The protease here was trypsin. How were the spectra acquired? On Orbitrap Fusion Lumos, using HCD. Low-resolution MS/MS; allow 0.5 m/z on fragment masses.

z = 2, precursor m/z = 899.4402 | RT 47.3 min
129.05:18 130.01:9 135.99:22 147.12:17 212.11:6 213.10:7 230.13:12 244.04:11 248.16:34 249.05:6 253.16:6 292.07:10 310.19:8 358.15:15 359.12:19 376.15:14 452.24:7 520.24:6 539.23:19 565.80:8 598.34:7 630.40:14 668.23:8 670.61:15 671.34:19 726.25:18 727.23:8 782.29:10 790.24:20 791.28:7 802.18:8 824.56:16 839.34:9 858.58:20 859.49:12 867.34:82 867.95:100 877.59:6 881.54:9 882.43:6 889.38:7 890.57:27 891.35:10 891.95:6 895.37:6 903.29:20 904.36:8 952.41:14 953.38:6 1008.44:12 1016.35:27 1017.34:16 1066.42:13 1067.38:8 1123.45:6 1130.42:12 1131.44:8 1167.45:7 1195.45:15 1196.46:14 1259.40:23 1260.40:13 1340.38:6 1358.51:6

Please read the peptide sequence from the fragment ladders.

The precursor at m/z 899.4402, charge 2+, has a neutral mass of 1796.866 Da.

y series, reading in from the C-terminus, initial value water plus a proton (19.018):
y1 147.12: +128.10 = K/Q
y2 248.16: +101.04 = T
y3 376.15: +127.99 = K/Q
y4 539.23: +163.08 = Y
y5 668.23: +129.00 = E
y6 782.29: +114.06 = N
y7 895.37: +113.08 = L/I
y8 1008.44: +113.07 = L/I
y9 1123.45: +115.01 = D
Spacing between the final y ion and MH+: 674.42 = a gap of unknown composition

b series (read from the N-terminus; start 1.007, a proton):
b(n) 790.24: +789.23 = a gap of unknown composition
b(n) 903.29: +113.05 = L/I
b(n) 1016.35: +113.06 = L/I
b(n) 1130.42: +114.07 = N
b(n) 1259.40: +128.98 = E

So far the sequence reads [gap 674.42]DLLNEY(K/Q)T(K/Q), with masses in place of the unread parts. L is written for L/I.

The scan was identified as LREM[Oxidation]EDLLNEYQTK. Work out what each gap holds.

Gap 674.42 -> LREM[Oxidation]E (674.306)
Whole peptide: calculated 1796.861 Da, measured 1796.866.

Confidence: high
Peak assignments:
  129.05 y(1)-18
  135.99 Imm-Y
  147.12 y(1)
  230.13 y(2)-18
  248.16 y(2)
  253.16 b(2)-17
  358.15 y(3)-18
  359.12 y(3)-17
  376.15 y(3)
  452.24 b(7)(2+)
  539.23 y(4)
  565.80 b(9)(2+)
  630.40 b(10)(2+)
  668.23 y(5)
  782.29 y(6)
  790.24 b(6)
  791.28 b(6) isotope
  890.57 p-18(2+)
  895.37 y(7)
  903.29 b(7)
  904.36 b(7) isotope
  1008.44 y(8)
  1016.35 b(8)
  1017.34 b(8) isotope
  1123.45 y(9)
  1130.42 b(9)
  1131.44 b(9) isotope
  1259.40 b(10)
  1260.40 b(10) isotope